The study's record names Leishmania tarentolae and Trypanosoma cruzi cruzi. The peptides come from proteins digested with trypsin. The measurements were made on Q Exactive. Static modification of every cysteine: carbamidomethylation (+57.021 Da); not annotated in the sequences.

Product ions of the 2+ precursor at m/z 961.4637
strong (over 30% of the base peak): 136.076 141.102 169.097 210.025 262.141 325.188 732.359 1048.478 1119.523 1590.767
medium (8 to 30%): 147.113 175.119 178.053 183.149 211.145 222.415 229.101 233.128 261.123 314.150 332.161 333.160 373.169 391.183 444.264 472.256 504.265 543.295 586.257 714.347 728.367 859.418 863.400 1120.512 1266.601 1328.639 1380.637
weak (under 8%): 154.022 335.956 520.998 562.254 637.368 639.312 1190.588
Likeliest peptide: APYPLNFAGQMPMLEDK, 99%
Modified residues: none
Mass error: +0.8 ppm
Explained intensity: 82%
Cleavages seen: 12 of 16
Source protein: Uncharacterized protein (LtaPh_3535400, A0A640KU25)
Position in protein: 173-189
Neutral mass: 1920.913 Da
Residues whose order the peaks leave open: A1-P2, P4-L5, G9-Q10, P12-M13
What each peak is:
m/z 136.08: imm Y
m/z 141.10: a2
m/z 147.11: y1
m/z 169.10: b2
m/z 183.15: PL-28 internal
m/z 211.15: PL internal
m/z 229.10: MP internal
m/z 233.13: PY-28 internal
m/z 261.12: PY internal
m/z 262.14: y2
m/z 314.15: b3-18
m/z 325.19: PLN internal
m/z 332.16: b3
m/z 373.17: y3-18
m/z 391.18: y3
m/z 472.26: PLNF internal
m/z 504.27: y4
m/z 543.30: PLNFA internal
m/z 586.26: PMLED internal
m/z 639.31: b6-17
m/z 714.35: y6-18
m/z 732.36: y6
m/z 863.40: y7
m/z 1048.48: y9
m/z 1119.52: y10
m/z 1190.59: b11
m/z 1266.60: y11
m/z 1380.64: y12
m/z 1590.77: y14